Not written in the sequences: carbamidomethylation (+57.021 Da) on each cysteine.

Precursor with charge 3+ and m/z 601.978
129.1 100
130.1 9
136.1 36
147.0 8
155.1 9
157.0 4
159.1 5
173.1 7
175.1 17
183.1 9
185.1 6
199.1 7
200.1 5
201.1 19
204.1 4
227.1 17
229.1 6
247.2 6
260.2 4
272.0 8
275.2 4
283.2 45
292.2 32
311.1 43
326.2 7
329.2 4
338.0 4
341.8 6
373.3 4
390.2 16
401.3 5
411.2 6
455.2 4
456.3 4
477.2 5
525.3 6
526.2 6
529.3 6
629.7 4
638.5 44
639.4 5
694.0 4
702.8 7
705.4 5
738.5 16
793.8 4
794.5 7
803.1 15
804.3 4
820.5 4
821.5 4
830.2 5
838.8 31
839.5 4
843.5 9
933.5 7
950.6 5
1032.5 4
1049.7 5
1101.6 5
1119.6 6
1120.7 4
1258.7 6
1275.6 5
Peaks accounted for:
  175.1 y1 +R
  821.5 y6
  411.2 y6²⁺
  950.6 y7 +E
  1049.7 y8 +V
  525.3 y8²⁺
  1275.6 y10 +PE
  638.5 y10²⁺
  702.8 y11²⁺ +E
  738.5 y12²⁺ +A
  803.1 y13²⁺ +E
  838.8 y14²⁺ +A
  329.2 b3 +KAE
  201.1 b4²⁺ +A
  529.3 b5 +E
  705.4 y5-NH3
  183.1 b2-NH3
  311.1 b3-H2O
  136.1 immonium Y
Leading candidate: KAEAEPEVEVEVYRR
ID confidence: very strong, 99%
Chemical formula: C78H126N22O27 | Monoisotopic mass: 1802.9163 Da | Intensity explained: 40% | Bonds covered: 9 of 14 | Observed mass: 1802.912 Da | Order taken from the database: P6-E7, V10-R14

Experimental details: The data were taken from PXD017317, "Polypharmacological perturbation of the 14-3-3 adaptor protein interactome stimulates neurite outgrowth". This one is from Rattus norvegicus. Conditions of this sample: material: cortical neuron lysate; time: 7 days in vitro; extract: GST-14-3-3 epsilon pull-down. The proteins underwent trypsin digestion. Source instrument: Orbitrap Fusion. The fragment scans are low resolution (about ±0.5 m/z).